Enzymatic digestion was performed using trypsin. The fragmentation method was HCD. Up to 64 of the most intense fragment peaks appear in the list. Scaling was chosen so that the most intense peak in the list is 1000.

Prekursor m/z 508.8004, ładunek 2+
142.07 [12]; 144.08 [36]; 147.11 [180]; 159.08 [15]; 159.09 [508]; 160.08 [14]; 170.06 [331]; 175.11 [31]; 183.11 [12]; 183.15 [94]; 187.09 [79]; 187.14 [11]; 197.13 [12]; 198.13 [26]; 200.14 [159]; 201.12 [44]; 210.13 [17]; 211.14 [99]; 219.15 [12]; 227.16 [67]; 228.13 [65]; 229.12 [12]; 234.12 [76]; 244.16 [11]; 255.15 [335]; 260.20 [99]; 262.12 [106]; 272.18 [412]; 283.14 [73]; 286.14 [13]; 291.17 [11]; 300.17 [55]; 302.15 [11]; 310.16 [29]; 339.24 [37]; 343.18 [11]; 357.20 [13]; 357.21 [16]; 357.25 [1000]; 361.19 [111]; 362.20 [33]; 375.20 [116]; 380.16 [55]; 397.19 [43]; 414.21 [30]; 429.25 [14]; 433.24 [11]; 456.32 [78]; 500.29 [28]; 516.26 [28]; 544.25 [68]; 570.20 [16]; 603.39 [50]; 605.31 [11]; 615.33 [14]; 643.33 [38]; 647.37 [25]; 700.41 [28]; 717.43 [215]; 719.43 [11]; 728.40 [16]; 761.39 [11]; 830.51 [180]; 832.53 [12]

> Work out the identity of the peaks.
147.11 → y1
260.20 → y2
357.25 → y3
456.32 → y4
603.39 → y5
717.43 → y6
830.51 → y7
300.17 → b2
414.21 → b3
339.24 → y3-H2O
700.41 → y6-NH3
397.19 → b3-NH3
544.25 → b4-NH3
643.33 → b5-NH3
272.18 → a2
500.29 → parent-NH3²⁺
183.15 → int(PL-CO)
197.13 → int(VP)
211.14 → int(PL)
228.13 → int(LN)
234.12 → int(NF-CO)
262.12 → int(NF)
361.19 → int(NFV)
375.20 → int(LNF)
159.09 → imm W

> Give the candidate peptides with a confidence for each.
WLNFVPLK 0.99

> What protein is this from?
Uncharacterized protein (B9G79_02735, A0A1Z3N573, Bdellovibrio bacteriovorus), residues 243 to 250.

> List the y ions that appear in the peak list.
y1, y2, y3, y4, y5, y6 and y7.

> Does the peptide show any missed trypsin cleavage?
No, none.

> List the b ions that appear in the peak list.
b2 and b3.